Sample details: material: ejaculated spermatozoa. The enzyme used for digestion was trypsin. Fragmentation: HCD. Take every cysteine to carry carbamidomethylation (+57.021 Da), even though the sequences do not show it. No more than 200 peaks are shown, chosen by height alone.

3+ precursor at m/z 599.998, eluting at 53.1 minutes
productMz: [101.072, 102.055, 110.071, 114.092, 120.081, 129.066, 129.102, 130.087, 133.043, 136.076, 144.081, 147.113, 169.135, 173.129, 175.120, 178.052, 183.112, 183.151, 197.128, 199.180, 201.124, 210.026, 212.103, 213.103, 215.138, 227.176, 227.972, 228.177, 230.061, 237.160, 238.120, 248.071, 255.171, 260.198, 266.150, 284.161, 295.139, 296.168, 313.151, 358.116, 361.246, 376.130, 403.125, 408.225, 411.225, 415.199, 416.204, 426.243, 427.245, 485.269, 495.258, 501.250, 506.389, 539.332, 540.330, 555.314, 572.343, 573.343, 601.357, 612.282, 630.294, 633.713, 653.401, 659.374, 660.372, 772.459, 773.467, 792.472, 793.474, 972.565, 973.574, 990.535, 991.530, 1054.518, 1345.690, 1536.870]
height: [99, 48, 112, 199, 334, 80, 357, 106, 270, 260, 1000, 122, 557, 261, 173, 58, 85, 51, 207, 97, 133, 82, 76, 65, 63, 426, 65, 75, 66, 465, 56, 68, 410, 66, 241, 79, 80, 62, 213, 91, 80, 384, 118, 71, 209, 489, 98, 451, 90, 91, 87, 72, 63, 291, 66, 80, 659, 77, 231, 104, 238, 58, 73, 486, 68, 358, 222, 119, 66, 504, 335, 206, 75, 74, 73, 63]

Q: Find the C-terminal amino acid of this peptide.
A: That is lysine (K).

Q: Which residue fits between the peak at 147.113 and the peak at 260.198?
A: That is a gap of 113.085, so it matches leucine or isoleucine (L/I) (residue mass 113.084).

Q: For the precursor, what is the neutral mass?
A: Subtract 1.00728 from the m/z and multiply the result by 3: 1796.972 Da.

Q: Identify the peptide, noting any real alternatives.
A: [Acetyl]-VLCSQPVSILSPNTLK [almost certain]

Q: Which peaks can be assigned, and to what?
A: 147.11 -> y1, 260.20 -> y2, 361.25 -> y3, 572.34 -> y5, 659.37 -> y6, 772.46 -> y7, 255.17 -> b2, 415.20 -> b3, 630.29 -> b5, 129.10 -> y1-H2O, 130.09 -> y1-NH3, 555.31 -> y5-NH3, 237.16 -> b2-H2O, 612.28 -> b5-H2O, 114.09 -> a1, 227.18 -> a2, 266.15 -> internal PVS-H2O, 284.16 -> internal PVS, 295.14 -> internal SQP-H2O, 313.15 -> internal SQP, 376.13 -> internal CSQ, 101.07 -> imm Q, 133.04 -> imm C(cam), 228.18 -> a2 M+1, 416.20 -> b3 M+1, 573.34 -> y5 M+1, 660.37 -> y6 M+1, 773.47 -> y7 M+1

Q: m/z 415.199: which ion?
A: The peak at m/z 415.199 is assigned to b3, which represents the first 3 residues (VLC), charge 1+.